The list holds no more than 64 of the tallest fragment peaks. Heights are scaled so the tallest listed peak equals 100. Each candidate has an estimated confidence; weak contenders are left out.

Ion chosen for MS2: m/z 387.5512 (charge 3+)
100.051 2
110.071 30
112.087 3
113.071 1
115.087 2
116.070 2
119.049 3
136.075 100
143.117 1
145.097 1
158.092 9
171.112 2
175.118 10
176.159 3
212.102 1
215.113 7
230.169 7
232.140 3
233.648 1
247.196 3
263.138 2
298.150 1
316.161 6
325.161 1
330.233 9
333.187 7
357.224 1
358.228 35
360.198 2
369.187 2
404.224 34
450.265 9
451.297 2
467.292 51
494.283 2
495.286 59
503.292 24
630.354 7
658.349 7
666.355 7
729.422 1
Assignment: (+229.16)-QHYVATGR
Confidence: very strong
Close rivals: -
Calculated monoisotopic mass: 1159.6301 Da | Bond coverage: 7 of 7 | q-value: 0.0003 | Order not shown by the fragments: none
Ion assignments: 110.071 = imm. H; 112.087 = imm. R-NH3; 136.075 = imm. Y; 143.117 = internal VA-CO; 158.092 = y1-NH3; 171.112 = internal VA; 175.118 = y1; 215.113 = y2-NH3; 230.169 = tag ion; 232.140 = y2; 263.138 = internal YV; 316.161 = y3-NH3; 330.233 = a1; 333.187 = y3; 358.228 = b1; 404.224 = y4; 467.292 = a2; 495.286 = b2; 503.292 = y5; 630.354 = a3; 658.349 = b3; 666.355 = y6

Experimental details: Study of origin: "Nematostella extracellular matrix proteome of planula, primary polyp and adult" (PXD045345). Sample organism: Nematostella vectensis. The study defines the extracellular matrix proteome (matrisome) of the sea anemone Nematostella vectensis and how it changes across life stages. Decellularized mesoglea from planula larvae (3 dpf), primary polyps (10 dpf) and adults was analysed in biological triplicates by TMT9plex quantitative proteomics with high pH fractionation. Sample conditions: material: decellularized mesoglea (extracellular matrix). Cleavage enzyme: trypsin. Spectrometer: Q Exactive.